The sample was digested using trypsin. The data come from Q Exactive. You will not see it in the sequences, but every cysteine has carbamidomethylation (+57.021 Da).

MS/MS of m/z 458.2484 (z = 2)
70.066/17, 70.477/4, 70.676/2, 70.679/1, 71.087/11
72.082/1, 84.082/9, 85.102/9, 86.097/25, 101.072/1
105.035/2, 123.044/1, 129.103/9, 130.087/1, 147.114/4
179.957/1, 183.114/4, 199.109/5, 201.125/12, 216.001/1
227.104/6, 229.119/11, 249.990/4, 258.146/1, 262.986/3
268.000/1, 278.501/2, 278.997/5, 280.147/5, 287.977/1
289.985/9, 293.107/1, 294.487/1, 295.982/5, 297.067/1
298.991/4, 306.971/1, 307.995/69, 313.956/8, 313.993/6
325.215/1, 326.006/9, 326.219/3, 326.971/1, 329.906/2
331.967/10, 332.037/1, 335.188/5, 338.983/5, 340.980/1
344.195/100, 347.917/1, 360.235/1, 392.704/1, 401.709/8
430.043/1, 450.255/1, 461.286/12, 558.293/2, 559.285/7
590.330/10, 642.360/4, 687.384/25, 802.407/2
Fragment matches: y1 at 147.114, y3 at 360.235, y4 at 461.286, y5 at 590.330, y6 at 687.384, y6 2+ at 344.195, y7 at 802.407, y7 2+ at 401.709, b2 at 229.119, y1-H2O at 129.103, y1-NH3 at 130.087, y6-H2O 2+ at 335.188, y7-H2O 2+ at 392.704, a2 at 201.125, internal-PE-CO at 199.109, internal-PE at 227.104, P immonium at 70.066, K-NH3 immonium at 84.082, L/I immonium at 86.097
Sequence: IDPETGRK, probability 99%
PTMs: none; Mass error: +0.1 ppm; Explained intensity: 55%; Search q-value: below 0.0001; Precursor neutral mass: 914.482 Da